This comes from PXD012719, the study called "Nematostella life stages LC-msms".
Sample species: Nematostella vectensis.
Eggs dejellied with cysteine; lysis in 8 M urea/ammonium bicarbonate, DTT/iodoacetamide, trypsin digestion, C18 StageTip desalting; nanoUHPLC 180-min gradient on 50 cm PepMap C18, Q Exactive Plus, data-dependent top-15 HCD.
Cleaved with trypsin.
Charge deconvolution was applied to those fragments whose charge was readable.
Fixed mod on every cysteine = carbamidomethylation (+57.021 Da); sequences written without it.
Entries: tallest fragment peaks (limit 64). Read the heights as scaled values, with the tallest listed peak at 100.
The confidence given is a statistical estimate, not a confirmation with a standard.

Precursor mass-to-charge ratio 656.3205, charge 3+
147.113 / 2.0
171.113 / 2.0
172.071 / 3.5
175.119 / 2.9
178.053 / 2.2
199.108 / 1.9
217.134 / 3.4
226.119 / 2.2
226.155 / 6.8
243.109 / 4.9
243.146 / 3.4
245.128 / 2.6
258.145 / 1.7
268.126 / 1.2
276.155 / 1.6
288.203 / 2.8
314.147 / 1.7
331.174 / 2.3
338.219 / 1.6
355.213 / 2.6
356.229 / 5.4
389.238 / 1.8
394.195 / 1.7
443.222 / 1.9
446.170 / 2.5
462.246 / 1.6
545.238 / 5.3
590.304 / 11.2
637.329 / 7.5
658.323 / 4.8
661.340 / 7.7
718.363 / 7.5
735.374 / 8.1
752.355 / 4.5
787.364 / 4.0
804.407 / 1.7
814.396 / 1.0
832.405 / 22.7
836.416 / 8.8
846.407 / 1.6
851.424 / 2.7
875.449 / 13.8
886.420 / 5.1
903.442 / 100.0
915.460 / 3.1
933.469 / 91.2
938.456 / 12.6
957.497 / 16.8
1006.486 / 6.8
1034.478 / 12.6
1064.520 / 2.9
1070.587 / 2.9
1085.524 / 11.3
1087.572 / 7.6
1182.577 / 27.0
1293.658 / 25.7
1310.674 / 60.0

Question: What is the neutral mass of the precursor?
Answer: 1965.940 Da. Working: subtract the proton mass 1.00728 from the m/z, then multiply by 3.

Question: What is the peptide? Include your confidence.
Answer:
* RFTGQAGNAMPTSCVLEK	near certain, 99%

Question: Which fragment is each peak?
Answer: 147.113 = y(1), 171.113 = internal PT-CO, 172.071 = internal GN, 199.108 = internal PT, 243.109 = internal AGN, 258.145 = y(2)-H2O, 276.155 = y(2), 314.147 = internal GQAG, 331.174 = b(6)²⁺, 389.238 = y(3), 443.222 = b(9)-H2O²⁺, 446.170 = internal PTSC, 462.246 = b(4), 545.238 = internal PTSCV, 590.304 = b(5), 658.323 = internal PTSCVL, 661.340 = b(6), 718.363 = b(7), 735.374 = y(6), 804.407 = a(8), 814.396 = b(8)-H2O, 832.405 = b(8), 836.416 = y(7), 846.407 = b(16)²⁺, 875.449 = a(9), 886.420 = b(9)-NH3, 903.442 = b(9), 915.460 = y(8)-H2O, 933.469 = y(8), 1006.486 = a(10), 1034.478 = b(10), 1064.520 = y(9)

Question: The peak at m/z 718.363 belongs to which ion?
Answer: You are looking at b(7) at m/z 718.363, which corresponds to the first 7 residues (RFTGQAG), charge 1+.

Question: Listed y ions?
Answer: y1, y2, y3, y6, y7, y8 and y9.

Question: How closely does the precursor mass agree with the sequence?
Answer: Taking 656.3206 as the calculated m/z, the error equals -0.2 ppm.